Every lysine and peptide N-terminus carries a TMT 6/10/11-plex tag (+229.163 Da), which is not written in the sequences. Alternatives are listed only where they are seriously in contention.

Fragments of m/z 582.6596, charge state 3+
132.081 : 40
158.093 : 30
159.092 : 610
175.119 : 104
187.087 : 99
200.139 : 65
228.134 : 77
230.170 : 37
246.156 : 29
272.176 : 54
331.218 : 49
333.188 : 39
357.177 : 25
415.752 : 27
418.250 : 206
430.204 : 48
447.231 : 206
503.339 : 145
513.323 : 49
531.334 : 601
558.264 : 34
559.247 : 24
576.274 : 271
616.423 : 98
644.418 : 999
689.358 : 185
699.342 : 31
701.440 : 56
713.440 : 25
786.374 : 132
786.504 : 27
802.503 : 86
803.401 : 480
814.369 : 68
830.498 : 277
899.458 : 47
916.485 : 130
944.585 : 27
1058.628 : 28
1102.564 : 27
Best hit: TSLLWINLENSAR
Probability correct: 0.90
Calculated monoisotopic mass: 1744.9675 Da
Mass error: -6.0 ppm
Share of listed intensity explained: 91%
Protein match: Phosphoribosylformylglycinamidine synthase (Pfas, P35421)
Organism: Drosophila melanogaster
Fragment assignments:
| m/z | ion |
|---|---|
| 158.093 | y1-NH3 |
| 159.092 | imm(W) |
| 175.119 | y1 |
| 200.139 | int. IN-CO |
| 228.134 | int. IN |
| 230.170 | cleaved tag |
| 246.156 | y2 |
| 331.218 | b1 |
| 333.188 | y3 |
| 357.177 | int. NLE |
| 418.250 | b2 |
| 430.204 | y4-NH3 |
| 447.231 | y4 |
| 503.339 | a3 |
| 513.323 | b3-H2O |
| 531.334 | b3 |
| 558.264 | y5-H2O |
| 559.247 | y5-NH3 |
| 576.274 | y5 |
| 616.423 | a4 |
| 644.418 | b4 |
| 689.358 | y6 |
| 786.374 | y7-NH3 |
| 802.503 | a5 |
| 803.401 | y7 |
| 830.498 | b5 |
| 899.458 | y8-NH3 |
| 916.485 | y8 |
| 1102.564 | y9 |

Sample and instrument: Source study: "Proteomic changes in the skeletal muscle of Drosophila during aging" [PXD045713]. Sampled organism(s): Drosophila melanogaster. Recorded for this sample: run type: fraction series; strain: w1118; material: thorax (skeletal muscle), male; mixed conditions: age 1 week and 8 weeks; fraction: 13. Digestion protease: trypsin. The peptide ions were fragmented by HCD; the mass spectrometer was Orbitrap Fusion.